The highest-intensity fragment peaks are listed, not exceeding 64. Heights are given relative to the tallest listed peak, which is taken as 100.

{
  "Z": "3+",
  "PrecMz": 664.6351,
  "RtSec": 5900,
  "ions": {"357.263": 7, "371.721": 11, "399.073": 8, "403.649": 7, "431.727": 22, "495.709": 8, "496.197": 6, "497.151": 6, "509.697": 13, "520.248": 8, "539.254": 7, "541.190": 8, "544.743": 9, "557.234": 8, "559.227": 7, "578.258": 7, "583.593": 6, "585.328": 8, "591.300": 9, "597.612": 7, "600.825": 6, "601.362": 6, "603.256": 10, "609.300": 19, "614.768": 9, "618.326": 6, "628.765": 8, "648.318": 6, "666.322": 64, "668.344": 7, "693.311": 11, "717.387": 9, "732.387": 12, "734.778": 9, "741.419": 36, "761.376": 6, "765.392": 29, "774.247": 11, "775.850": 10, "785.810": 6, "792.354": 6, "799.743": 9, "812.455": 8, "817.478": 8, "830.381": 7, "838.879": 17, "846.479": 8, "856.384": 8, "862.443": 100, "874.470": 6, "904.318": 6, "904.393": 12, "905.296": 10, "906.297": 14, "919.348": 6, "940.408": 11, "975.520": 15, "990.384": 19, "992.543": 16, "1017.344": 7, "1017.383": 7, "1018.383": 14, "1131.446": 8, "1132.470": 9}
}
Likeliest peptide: LAMQEFMILPVGAESFR and an iron(III) ion in place of three protons (+52.911 Da), position not fixed by the fragments
Posterior probability: 0.40
Other possibilities: something unlisted, probability 0.60
Neutral mass: 1990.883 Da
Ion assignments: 862.443: y8; 666.322: y6; 765.392: y7; 431.727: y8 2+; 609.300: y5; 838.879: y14 2+; 975.520: y9; 904.393: y15 2+; 520.248: y4-H2O; 1017.383: b8; 648.318: y6-H2O

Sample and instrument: Biological source: Homo sapiens. Protease used: trypsin. The peptides were measured on timsTOF Pro.